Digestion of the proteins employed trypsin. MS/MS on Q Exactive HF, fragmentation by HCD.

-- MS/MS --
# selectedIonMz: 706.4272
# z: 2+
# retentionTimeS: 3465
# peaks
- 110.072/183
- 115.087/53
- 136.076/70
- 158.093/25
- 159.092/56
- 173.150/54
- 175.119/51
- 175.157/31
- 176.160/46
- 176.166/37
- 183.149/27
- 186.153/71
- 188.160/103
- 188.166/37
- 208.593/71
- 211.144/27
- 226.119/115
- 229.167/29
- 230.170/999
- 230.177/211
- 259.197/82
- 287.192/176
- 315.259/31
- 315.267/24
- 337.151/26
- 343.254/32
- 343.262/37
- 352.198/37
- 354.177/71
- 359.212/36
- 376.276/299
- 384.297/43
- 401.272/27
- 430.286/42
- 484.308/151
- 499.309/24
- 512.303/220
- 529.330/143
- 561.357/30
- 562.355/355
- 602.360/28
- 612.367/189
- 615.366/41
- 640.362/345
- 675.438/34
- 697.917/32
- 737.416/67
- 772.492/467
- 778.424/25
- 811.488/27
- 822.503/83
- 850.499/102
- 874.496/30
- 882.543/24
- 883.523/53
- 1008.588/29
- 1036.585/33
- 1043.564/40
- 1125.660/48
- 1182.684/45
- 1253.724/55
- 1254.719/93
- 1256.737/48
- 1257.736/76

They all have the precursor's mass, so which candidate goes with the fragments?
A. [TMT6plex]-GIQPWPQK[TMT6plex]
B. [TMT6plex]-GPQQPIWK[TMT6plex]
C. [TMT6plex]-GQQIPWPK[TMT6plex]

[TMT6plex]-GPQQPIWK[TMT6plex], choice B.

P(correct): 0.99
Peaks accounted for:
| m/z | ion |
|---|---|
| 376.276 | y1 |
| 562.355 | y2 |
| 675.438 | y3 |
| 772.492 | y4 |
| 1125.660 | y7 |
| 287.192 | b1 |
| 512.303 | b3 |
| 640.362 | b4 |
| 737.416 | b5 |
| 850.499 | b6 |
| 1036.585 | b7 |
| 883.523 | y5-NH3 |
| 259.197 | a1 |
| 484.308 | a3 |
| 612.367 | a4 |
| 822.503 | a6 |
| 1008.588 | a7 |
| 697.917 | precursor-NH3++ |
| 183.149 | PI-CO internal |
| 211.144 | PI internal |
| 226.119 | PQ internal |
| 354.177 | PQQ internal |
| 159.092 | Imm-W |
| 230.170 | whole tag |